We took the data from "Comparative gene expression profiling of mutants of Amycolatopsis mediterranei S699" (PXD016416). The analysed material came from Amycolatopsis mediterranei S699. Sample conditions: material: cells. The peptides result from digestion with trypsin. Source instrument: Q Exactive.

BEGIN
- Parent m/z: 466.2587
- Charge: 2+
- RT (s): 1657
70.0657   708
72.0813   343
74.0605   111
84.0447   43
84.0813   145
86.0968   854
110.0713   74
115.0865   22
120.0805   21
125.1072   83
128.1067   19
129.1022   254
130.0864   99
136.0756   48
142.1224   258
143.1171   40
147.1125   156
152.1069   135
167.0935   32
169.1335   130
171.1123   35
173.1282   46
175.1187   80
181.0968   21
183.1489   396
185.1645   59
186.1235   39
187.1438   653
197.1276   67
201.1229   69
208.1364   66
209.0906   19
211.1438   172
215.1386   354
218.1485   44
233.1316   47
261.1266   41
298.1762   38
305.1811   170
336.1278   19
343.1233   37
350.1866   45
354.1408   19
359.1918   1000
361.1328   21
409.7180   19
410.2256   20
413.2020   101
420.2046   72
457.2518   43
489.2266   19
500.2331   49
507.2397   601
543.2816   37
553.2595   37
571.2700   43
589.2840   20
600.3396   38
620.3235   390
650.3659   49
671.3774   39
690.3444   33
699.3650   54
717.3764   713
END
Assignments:
y1 147.1125
y2 218.1485
y3 305.1811
y4 420.2046
y5 507.2397
y6 620.3235
y7 717.3764
y7²⁺ 359.1918
y8²⁺ 409.7180
b2 215.1386
y1-H2O 129.1022
y1-NH3 130.0864
y2-NH3 201.1229
y5-H2O 489.2266
y7-H2O 699.3650
y7-H2O²⁺ 350.1866
b2-H2O 197.1276
a2 187.1438
precursor-H2O²⁺ 457.2518
int. PL-CO 183.1489
int. PL 211.1438
int. PLS 298.1762
int. SDSA 361.1328
int. PLSD 413.2020
int. PLSDS 500.2331
int. PLSDSA 571.2700
imm. P 70.0657
imm. T 74.0605
imm. K-NH3 84.0813
imm. L/I 86.0968
Peptide call: LTPLSDSAK, probability 0.99
Mods: none
Calculated monoisotopic mass: 930.5022 Da
Share of listed intensity explained: 78%
Backbone bonds with an ion: 8 of 8
From protein: S-adenosyl methyltransferase (RAM_29985, A0A9R0P193)
Position in protein: 266-274